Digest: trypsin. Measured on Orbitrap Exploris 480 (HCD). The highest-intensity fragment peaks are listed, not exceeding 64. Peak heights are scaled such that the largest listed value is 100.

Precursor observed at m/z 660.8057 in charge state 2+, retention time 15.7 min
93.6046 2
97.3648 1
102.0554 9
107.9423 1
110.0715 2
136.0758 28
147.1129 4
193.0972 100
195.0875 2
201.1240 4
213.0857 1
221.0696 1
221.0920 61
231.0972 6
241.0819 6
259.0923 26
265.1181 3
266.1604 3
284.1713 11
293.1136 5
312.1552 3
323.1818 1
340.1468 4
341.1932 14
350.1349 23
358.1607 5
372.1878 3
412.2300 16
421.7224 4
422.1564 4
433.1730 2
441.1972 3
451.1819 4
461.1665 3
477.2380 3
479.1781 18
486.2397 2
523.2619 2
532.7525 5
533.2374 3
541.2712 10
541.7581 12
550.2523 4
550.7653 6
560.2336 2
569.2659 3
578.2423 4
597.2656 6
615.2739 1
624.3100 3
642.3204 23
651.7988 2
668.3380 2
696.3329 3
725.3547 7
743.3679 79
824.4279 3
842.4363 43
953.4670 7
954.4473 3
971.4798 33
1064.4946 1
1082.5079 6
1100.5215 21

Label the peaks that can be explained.
* 102.0554 = immonium E
* 110.0715 = immonium H
* 136.0758 = immonium Y
* 147.1129 = y1
* 193.0972 = a2
* 195.0875 = int GH
* 201.1240 = int VT
* 213.0857 = int TE-H2O
* 221.0920 = b2
* 231.0972 = int TE
* 241.0819 = int EE-H2O
* 259.0923 = int EE
* 265.1181 = int YE-CO
* 266.1604 = y2-H2O
* 284.1713 = y2
* 293.1136 = int YE
* 323.1818 = y3-H2O
* 341.1932 = y3
* 350.1349 = b3
* 358.1607 = int EEV
* 372.1878 = y7^2+
* 412.2300 = y4
* 421.7224 = y8^2+
* 422.1564 = int YEE
* 451.1819 = a4
* 461.1665 = b4-H2O
* 477.2380 = y9-H2O^2+
* 479.1781 = b4
* 486.2397 = y9^2+
* 523.2619 = y5-H2O
* 541.2712 = y5
* 541.7581 = y10-H2O^2+
* 550.2523 = a5
* 550.7653 = y10^2+
* 560.2336 = b5-H2O
* 578.2423 = b5
* 624.3100 = y6-H2O
* 642.3204 = y6
* 651.7988 = p-H2O^2+
* 725.3547 = y7-H2O
* 743.3679 = y7
* 824.4279 = y8-H2O
* 842.4363 = y8
* 953.4670 = y9-H2O
* 954.4473 = y9-NH3
* 971.4798 = y9
* 1082.5079 = y10-H2O
* 1100.5215 = y10

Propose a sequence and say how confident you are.
GYEEVTTEAGHK
How sure: very high

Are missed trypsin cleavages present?
Count: 0.

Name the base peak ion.
For m/z 193.0972, the assignment is a2: the first 2 residues (GY), charge 1+, minus CO.